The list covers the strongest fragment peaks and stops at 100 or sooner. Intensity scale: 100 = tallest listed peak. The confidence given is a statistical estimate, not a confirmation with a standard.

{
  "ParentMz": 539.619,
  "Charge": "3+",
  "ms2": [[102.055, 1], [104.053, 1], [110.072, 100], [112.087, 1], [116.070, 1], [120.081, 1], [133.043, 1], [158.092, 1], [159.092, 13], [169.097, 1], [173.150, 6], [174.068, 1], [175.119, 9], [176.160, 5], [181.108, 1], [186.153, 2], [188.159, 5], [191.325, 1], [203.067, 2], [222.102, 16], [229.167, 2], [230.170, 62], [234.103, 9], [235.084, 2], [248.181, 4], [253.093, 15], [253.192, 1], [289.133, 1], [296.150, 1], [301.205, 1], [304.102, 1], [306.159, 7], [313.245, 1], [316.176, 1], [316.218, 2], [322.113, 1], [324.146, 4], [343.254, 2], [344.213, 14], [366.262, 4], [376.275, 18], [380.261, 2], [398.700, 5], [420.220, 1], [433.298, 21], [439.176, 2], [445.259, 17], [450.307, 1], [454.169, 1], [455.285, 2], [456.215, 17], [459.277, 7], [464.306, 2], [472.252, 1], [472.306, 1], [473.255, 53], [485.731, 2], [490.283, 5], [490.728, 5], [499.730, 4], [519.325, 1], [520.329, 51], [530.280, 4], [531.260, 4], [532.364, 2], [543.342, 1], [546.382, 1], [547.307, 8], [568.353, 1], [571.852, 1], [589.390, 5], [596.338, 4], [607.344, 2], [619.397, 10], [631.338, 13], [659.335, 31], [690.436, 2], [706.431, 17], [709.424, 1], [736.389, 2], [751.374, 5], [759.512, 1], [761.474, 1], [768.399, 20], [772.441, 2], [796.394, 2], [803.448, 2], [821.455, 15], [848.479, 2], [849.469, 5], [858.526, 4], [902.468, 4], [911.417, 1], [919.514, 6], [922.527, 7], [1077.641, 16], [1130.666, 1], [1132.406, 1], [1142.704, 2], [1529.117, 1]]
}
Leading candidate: (+229.16)-NEWHDSVSGK(+229.16)
P(correct): 99%
Molecular formula: C65[13C]8H111N17[15N]2O22
Theoretical neutral mass: 1615.8360 Da
Share of listed intensity explained: 70%
Cleavages seen: 9 of 9
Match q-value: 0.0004
From protein: Aldehyde dehydrogenase 1A1 (ALDH1A1, P00352)
Species: Homo sapiens
Observed mass: 1615.835 Da
Cleavage: one end was not made by the enzyme
Residues the ladder does not order: none
Peaks accounted for: 102.055 -> imm E, 110.072 -> imm H, 159.092 -> imm W, 203.067 -> DS internal, 230.170 -> cleaved tag, 253.093 -> HD internal, 296.150 -> WH-CO internal, 316.218 -> a1, 324.146 -> WH internal, 344.213 -> b1, 376.275 -> y1, 398.700 -> b4(2+), 433.298 -> y2, 439.176 -> WHD internal, 445.259 -> a2, 456.215 -> b5(2+), 473.255 -> b2, 490.728 -> b6-H2O(2+), 499.730 -> b6(2+), 520.329 -> y3, 619.397 -> y4, 631.338 -> a3, 659.335 -> b3, 706.431 -> y5, 768.399 -> a4, 796.394 -> b4, 803.448 -> y6-H2O, 821.455 -> y6, 911.417 -> b5

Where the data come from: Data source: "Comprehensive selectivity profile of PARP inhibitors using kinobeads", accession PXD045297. The sample comes from Homo sapiens. Lysate mix (HEK293, K-562, placenta, HepG2) incubated with kinobeads and inhibitor dose series (30 uM start, 5-fold dilution); TMT labelled, no offline fractionation, Orbitrap LC-MS/MS. Conditions of this sample: material: lysate mix of HEK293, K-562, HepG2 cells and placenta; method: kinobeads pull-down, TMT labelled. Peptides were produced with trypsin as the protease.